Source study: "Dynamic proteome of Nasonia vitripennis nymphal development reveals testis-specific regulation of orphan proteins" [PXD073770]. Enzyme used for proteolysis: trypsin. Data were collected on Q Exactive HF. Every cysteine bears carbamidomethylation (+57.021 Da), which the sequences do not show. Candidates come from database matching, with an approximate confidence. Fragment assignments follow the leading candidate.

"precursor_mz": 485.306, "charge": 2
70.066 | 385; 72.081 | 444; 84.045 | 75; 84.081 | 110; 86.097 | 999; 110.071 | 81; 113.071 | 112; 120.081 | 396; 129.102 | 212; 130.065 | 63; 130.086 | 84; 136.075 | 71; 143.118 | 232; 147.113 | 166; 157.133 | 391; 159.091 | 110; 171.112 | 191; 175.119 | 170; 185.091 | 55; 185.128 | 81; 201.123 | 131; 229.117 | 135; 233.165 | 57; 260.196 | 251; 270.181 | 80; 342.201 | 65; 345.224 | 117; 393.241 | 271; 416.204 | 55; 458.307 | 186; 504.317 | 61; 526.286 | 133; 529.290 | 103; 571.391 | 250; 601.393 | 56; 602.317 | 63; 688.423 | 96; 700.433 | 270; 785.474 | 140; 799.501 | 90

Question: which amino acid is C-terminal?
R, arginine.

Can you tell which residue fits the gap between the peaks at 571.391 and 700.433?
Observed difference: 129.042. Matching residue: glutamate (E). Residue mass: 129.043.

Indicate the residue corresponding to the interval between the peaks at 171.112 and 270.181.
Delta = 99.069; match: valine (V) (residue mass 99.068).

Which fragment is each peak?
{"y1 +R": 175.119, "y3 +VA": 345.224, "y4 +I": 458.307, "y5 +L": 571.391, "y6 +E": 700.433, "y7 +V": 799.501, "b2 +GL": 171.112, "b3 +V": 270.181, "a2": 143.118, "int VE-CO": 201.123, "int VE": 229.117, "int LVE": 342.201, "Imm-V": 72.081, "Imm-E-H2O": 84.045, "Imm-L/I": 86.097}

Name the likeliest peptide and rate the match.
{"GLVELIVAR": "90%"}

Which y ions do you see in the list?
y1, y3, y4, y5, y6 and y7.